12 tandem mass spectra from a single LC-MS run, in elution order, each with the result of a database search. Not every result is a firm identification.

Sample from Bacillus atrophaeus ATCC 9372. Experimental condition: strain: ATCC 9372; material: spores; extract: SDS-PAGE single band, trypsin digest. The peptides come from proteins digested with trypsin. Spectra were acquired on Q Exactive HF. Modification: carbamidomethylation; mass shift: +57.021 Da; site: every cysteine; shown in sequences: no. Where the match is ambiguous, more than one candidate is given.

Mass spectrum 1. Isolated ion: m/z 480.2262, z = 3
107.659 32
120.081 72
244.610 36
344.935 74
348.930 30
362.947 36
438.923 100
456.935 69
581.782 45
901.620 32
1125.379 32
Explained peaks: {"581.782": "y9++", "120.081": "F immonium"}
Interpretation: FEPEM[Oxidation]KDDQRK
Estimated probability: 60%
Not ruled out: something else, probability 40%
Measured neutral mass: 1437.657 Da

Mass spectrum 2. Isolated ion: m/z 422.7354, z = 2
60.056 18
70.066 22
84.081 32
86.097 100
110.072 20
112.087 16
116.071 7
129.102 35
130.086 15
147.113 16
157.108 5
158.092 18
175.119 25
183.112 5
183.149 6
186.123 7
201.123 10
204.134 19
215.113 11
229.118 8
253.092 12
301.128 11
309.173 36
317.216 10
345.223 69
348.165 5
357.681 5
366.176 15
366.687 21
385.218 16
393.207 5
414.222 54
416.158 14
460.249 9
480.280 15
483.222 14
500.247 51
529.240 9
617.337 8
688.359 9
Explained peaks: {"175.119": "y1 +R", "345.223": "y3 +LG", "460.249": "y4 +D", "688.359": "y6 +ID", "385.218": "b3 +RID", "500.247": "b4 +D", "157.108": "y1-H2O", "158.092": "y1-NH3", "215.113": "y2-NH3", "483.222": "b4-NH3", "414.222": "prec-NH3++", "201.123": "internal ID-CO", "229.118": "internal ID", "86.097": "L/I immonium", "112.087": "R-NH3 immonium"}
Interpretation: RIDDLGR
Estimated probability: 99%
Chemical formula: C34H61N13O12
Mass error: -0.0 ppm
Intensity explained: 53%
Bond coverage: 4 of 6
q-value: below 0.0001
Measured neutral mass: 843.456 Da

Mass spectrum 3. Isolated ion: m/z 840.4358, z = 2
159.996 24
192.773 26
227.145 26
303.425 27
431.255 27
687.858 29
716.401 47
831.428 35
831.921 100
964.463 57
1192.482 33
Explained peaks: {"716.401": "y6", "831.428": "y7 +D", "964.463": "b7", "831.921": "prec-NH3++"}
Interpretation: CRYQIKDVINQSR
Estimated probability: 60%
Not ruled out: something else, probability 40%
Measured neutral mass: 1678.857 Da

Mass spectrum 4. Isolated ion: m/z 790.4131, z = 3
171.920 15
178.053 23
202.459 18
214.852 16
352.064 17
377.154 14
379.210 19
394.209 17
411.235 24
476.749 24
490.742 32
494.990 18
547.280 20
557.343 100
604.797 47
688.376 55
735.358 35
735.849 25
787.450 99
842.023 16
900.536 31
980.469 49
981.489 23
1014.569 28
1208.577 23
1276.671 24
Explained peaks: {"557.343": "y5", "688.376": "y6 +M", "787.450": "y7 +V", "900.536": "y8 +I", "1014.569": "y9 +N", "1276.671": "y11 +DF", "379.210": "b4", "980.469": "b10", "490.742": "b10++", "547.280": "b11++ +L", "1208.577": "b12 +D", "604.797": "b12++", "735.358": "b14++ +FN", "411.235": "internal PNAK"}
Interpretation: AGHIKSDDGVLDFNIVMPNAKK
Estimated probability: 90%
Chemical formula: C104H169N29O32S
Mass error: -1.5 ppm
Intensity explained: 72%
Bond coverage: 9 of 21
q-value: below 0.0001
Measured neutral mass: 2368.217 Da

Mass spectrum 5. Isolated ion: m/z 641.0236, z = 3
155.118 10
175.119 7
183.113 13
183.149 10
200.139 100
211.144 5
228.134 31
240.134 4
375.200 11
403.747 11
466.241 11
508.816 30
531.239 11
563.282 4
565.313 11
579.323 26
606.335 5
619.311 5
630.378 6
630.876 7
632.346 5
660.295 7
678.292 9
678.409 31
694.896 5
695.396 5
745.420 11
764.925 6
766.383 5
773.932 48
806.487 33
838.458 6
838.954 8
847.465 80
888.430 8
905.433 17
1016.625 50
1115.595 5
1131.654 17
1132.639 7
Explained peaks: {"175.119": "y1 +R", "466.241": "y3 +QY", "579.323": "y4 +I", "806.487": "y6 +KV", "403.747": "y6++", "1016.625": "y8 +PI", "508.816": "y8++", "1131.654": "y9 +D", "630.378": "y10++ +K", "694.896": "y11++ +E", "745.420": "y12++ +T", "773.932": "y13++ +G", "847.465": "y14++ +F", "565.313": "y14+++", "228.134": "b2 +NL", "375.200": "b3 +F", "905.433": "b8", "764.925": "y13-H2O++", "838.458": "y14-H2O++", "838.954": "y14-NH3++", "200.139": "a2", "183.149": "internal PI-CO", "211.144": "internal PI", "630.876": "y10++ M+1", "695.396": "y11++ M+1"}
Interpretation: NLFGTEKDPIKVIQYR
Estimated probability: 99%
Chemical formula: C88H141N23O25
Mass error: +1.1 ppm
Intensity explained: 81%
Bond coverage: 11 of 15
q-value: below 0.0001
Measured neutral mass: 1920.049 Da

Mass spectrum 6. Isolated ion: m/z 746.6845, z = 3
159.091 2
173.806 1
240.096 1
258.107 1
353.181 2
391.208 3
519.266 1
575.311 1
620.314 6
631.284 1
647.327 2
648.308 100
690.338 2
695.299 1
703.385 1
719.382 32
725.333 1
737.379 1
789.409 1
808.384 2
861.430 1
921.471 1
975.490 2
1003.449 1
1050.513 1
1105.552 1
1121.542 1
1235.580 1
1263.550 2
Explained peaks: {"575.311": "y6", "690.338": "y7 +D", "789.409": "y8 +V", "975.490": "y9 +W", "1235.580": "y11 +ME", "1003.449": "b9", "1263.550": "b11 +ME", "159.091": "W immonium"}
Interpretation: RTVCEANATMEWVDGNIGSK
Estimated probability: 90%
Chemical formula: C92H148N28O33S2
Mass error: +5.0 ppm
Intensity explained: 7%
Bond coverage: 5 of 19
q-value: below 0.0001
Measured neutral mass: 2237.032 Da
Probable second peptide in the scan: EQLAEIITM[Oxidation]ENGK/2 at m/z 746.37, with b2 258.107, y6 695.299, y7 808.384, y8 921.471, y9 1050.513, y10 1121.542

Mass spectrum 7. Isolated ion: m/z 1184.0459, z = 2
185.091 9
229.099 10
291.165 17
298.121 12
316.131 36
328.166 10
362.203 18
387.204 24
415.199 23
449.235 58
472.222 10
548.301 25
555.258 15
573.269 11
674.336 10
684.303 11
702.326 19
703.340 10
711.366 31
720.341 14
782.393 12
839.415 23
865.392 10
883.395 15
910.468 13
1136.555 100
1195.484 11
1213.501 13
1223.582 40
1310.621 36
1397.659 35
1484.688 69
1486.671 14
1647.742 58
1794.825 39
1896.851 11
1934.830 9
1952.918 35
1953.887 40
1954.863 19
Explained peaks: {"291.165": "y3 +GSK", "362.203": "y4 +A", "449.235": "y5 +S", "548.301": "y6 +V", "711.366": "y7 +Y", "782.393": "y8 +A", "839.415": "y9 +G", "910.468": "y10 +A", "1136.555": "y12 +PE", "1223.582": "y13 +S", "1310.621": "y14 +S", "1397.659": "y15 +S", "1484.688": "y16 +S", "1647.742": "y17 +Y", "1794.825": "y18 +F", "185.091": "b2 +SP", "316.131": "b3 +M", "415.199": "b4 +V", "472.222": "b5 +G", "573.269": "b6 +T", "720.341": "b7 +F", "883.395": "b8 +Y", "298.121": "b3-H2O", "555.258": "b6-H2O", "702.326": "b7-H2O", "865.392": "b8-H2O", "1213.501": "b12-H2O", "387.204": "a4", "229.099": "internal PM", "328.166": "internal PMV"}
Interpretation: SPMVGTFYSSSSPEAGAYVSAGSK
Estimated probability: 99%
Chemical formula: C103H155N25O37S
Mass error: +1.5 ppm
Intensity explained: 82%
Bond coverage: 19 of 23
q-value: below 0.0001
Measured neutral mass: 2366.077 Da

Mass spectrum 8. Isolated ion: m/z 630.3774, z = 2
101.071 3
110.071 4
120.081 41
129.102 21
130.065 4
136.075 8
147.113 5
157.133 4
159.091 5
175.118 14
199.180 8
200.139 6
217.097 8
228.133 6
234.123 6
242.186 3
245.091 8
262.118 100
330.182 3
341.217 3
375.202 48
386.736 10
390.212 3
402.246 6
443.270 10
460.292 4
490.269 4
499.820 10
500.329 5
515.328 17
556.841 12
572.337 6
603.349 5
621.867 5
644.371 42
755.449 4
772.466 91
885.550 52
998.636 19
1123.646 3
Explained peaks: {"175.118": "y1 +R", "402.246": "y3 +NL", "515.328": "y4 +L", "644.371": "y5 +E", "772.466": "y6 +K", "386.736": "y6++", "885.550": "y7 +I", "998.636": "y8 +L", "499.820": "y8++", "556.841": "y9++ +N", "262.118": "b2 +FN", "375.202": "b3 +L", "245.091": "b2-NH3", "234.123": "a2", "621.867": "prec-NH3++", "200.139": "internal NL-CO", "228.133": "internal NL", "242.186": "internal IK", "341.217": "internal NLI", "120.081": "F immonium"}
Interpretation: FNLIKELNLR
Estimated probability: 99%
Chemical formula: C58H98N16O15
Mass error: +0.4 ppm
Intensity explained: 81%
Bond coverage: 8 of 9
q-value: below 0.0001
Measured neutral mass: 1258.740 Da

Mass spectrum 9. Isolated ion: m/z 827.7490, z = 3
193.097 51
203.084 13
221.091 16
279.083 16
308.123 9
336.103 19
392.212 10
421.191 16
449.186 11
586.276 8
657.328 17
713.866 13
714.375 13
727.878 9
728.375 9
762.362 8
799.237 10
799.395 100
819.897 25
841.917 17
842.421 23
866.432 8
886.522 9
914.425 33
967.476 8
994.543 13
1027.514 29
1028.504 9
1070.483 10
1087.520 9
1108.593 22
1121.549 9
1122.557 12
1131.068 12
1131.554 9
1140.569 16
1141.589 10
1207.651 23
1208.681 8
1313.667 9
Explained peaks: {"392.212": "y4", "799.395": "y7 +PYF", "914.425": "y8 +D", "1027.514": "y9 +I", "1131.068": "y20++", "221.091": "b2 +GY", "308.123": "b3 +S", "1070.483": "b9", "586.276": "b10++ +T", "727.878": "b13++ +GLL", "841.917": "b15++ +ID", "1122.557": "y20-NH3++", "203.084": "b2-H2O", "193.097": "a2", "728.375": "b13++ M+1", "842.421": "b15++ M+1"}
Interpretation: GYSDTFRDKTGLLIDPYFSGTK
Estimated probability: 90%
Chemical formula: C113H169N27O36
Mass error: +1.1 ppm
Intensity explained: 54%
Bond coverage: 8 of 21
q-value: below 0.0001
Measured neutral mass: 2480.225 Da

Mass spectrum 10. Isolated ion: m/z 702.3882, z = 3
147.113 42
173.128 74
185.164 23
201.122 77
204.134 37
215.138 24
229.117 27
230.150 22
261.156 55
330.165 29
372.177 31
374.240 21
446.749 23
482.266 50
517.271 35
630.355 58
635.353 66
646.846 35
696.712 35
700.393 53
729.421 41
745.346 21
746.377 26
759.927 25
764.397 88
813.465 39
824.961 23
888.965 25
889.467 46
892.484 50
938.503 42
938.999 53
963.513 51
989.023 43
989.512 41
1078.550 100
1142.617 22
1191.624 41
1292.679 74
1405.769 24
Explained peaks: {"147.113": "y1 +K", "204.134": "y2 +G", "261.156": "y3 +G", "374.240": "y4 +L", "635.353": "y6 +FN", "764.397": "y7 +E", "892.484": "y8 +K", "446.749": "y8++", "963.513": "y9 +A", "482.266": "y9++", "1078.550": "y10 +D", "1191.624": "y11 +L", "1292.679": "y12 +T", "646.846": "y12++", "1405.769": "y13 +I", "759.927": "y14++ +L", "888.965": "y16++ +EE", "938.503": "y17++ +V", "989.023": "y18++ +T", "230.150": "b2 +KT", "700.393": "b6", "813.465": "b7 +I", "1142.617": "b10 +TLD", "746.377": "y7-H2O", "696.712": "prec-NH3+++", "173.128": "internal TV-CO", "201.122": "internal TV", "215.138": "internal IT", "229.117": "internal VE", "330.165": "internal TVE", "372.177": "internal EEL", "889.467": "y16++ M+1", "938.999": "y17++ M+1"}
Interpretation: KTVEELITLDAKEFNLGGK
Estimated probability: 99%
Chemical formula: C94H157N23O31
Mass error: +0.6 ppm
Intensity explained: 86%
Bond coverage: 16 of 18
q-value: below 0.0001
Measured neutral mass: 2104.143 Da

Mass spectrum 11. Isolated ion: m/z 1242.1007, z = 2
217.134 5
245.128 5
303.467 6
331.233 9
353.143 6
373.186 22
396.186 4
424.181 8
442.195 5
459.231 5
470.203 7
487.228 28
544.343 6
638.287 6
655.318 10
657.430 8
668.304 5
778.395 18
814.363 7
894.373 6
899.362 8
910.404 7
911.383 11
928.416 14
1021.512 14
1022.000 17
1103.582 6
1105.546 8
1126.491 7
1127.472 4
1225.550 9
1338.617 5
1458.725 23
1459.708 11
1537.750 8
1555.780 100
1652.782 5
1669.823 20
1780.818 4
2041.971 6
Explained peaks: {"331.233": "y3 +LAK", "544.343": "y5 +NV", "657.430": "y6 +L", "1103.582": "y10", "1458.725": "y13 +PEE", "1555.780": "y14 +P", "778.395": "y14++", "1669.823": "y15 +N", "2041.971": "y18 +PFQ", "1021.512": "y18++", "1105.546": "y20++ +PA", "442.195": "b5", "814.363": "b8 +PFQ", "928.416": "b9 +N", "1537.750": "y14-H2O", "1652.782": "y15-NH3", "353.143": "b4-H2O", "424.181": "b5-H2O", "668.304": "b7-H2O", "910.404": "b9-H2O", "911.383": "b9-NH3", "217.134": "internal PF-CO", "245.128": "internal PF", "373.186": "internal PFQ", "487.228": "internal PFQN", "655.318": "internal PAPFQN"}
Interpretation: EGSPAPFQNPPEETETDLNVLAK
Estimated probability: 90%
Chemical formula: C108H167N27O40
Mass error: +0.2 ppm
Intensity explained: 79%
Bond coverage: 9 of 22
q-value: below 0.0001
Measured neutral mass: 2482.187 Da

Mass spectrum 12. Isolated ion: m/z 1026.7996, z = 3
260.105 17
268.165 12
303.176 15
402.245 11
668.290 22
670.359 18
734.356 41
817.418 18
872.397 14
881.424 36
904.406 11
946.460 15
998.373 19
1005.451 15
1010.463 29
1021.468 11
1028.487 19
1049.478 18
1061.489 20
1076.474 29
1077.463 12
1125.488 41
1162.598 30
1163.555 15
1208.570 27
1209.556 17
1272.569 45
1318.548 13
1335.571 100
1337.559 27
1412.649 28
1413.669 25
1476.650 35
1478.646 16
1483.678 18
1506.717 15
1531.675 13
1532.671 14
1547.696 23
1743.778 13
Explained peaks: {"303.176": "y2 +QR", "402.245": "y3 +V", "734.356": "y6 +GQM[Oxidation]", "881.424": "y7 +F", "1010.463": "y8 +E", "1125.488": "y9 +D", "1272.569": "y10 +F", "1476.650": "y12 +GF", "1547.696": "y13 +A", "872.397": "y15++ +PV", "260.105": "b2 +MQ", "1049.478": "b9", "1335.571": "b12 +NGD", "668.290": "b12++", "1531.675": "b14 +PV", "670.359": "y6-CH4SO", "1061.489": "y9-CH4SO", "1208.570": "y10-CH4SO", "1412.649": "y12-CH4SO", "904.406": "b8-NH3", "1318.548": "b12-NH3", "268.165": "internal PVA", "1532.671": "b14 M+1"}
Interpretation: MQGYGDRIQNGDPVAGFFDEFGQM[Oxidation]VQR
Estimated probability: 90%
Chemical formula: C133H196N38O43S2
Mass error: +0.3 ppm
Intensity explained: 66%
Bond coverage: 12 of 26
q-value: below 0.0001
Measured neutral mass: 3077.377 Da